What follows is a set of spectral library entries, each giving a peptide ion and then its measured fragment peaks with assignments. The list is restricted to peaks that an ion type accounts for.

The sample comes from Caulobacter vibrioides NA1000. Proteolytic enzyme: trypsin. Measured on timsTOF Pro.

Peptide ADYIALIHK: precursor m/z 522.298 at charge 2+
(284.171,49) [y2] (322.143,4) [a3]
(350.133,20) [b3] (397.253,8) [y3]
(461.275,5) [int(YIAL)] (463.218,10) [b4]
(510.339,24) [y4] (581.377,100) [y5]
(694.461,50) [y6] (857.527,30) [y7]
(972.548,13) [y8]
P(correct): 0.99

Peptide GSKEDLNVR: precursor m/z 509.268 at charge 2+
(384.187,5) [b4-H2O] (388.231,5) [y3]
(402.192,4) [b4] (428.241,6) [y7-H2O++]
(428.732,4) [y7-NH3++] (480.759,10) [y8++]
(501.315,21) [y4] (616.341,30) [y5]
(745.382,100) [y6] (873.487,6) [y7]
(1017.537,88) [p]
P(correct): 0.99

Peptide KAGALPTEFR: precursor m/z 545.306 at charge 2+
(311.172,4) [b4-NH3] (322.184,21) [y2]
(373.193,5) [y6-NH3++] (413.287,11) [a5]
(441.232,6) [int(LPTE)] (441.286,8) [b5]
(475.216,6) [int(PTEF)] (649.329,100) [y5]
(744.405,6) [y6-H2O] (762.414,27) [y6]
(768.420,16) [b8] (833.450,27) [y7]
(890.475,84) [y8] (961.515,83) [y9]
P(correct): 0.99

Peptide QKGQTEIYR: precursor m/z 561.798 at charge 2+
(239.149,4) [b2-H2O] (240.134,3) [b2-NH3]
(314.181,4) [b3] (338.180,7) [y2]
(425.213,4) [b4-NH3] (451.265,8) [y3]
(489.254,2) [y8-NH3++] (552.790,100) [p-H2O++]
(580.307,6) [y4] (655.301,5) [b6-NH3]
(681.356,21) [y5] (809.409,7) [y6]
(849.410,9) [y7-NH3] (866.436,29) [y7]
(994.530,10) [y8] (1122.591,28) [p]
P(correct): 0.99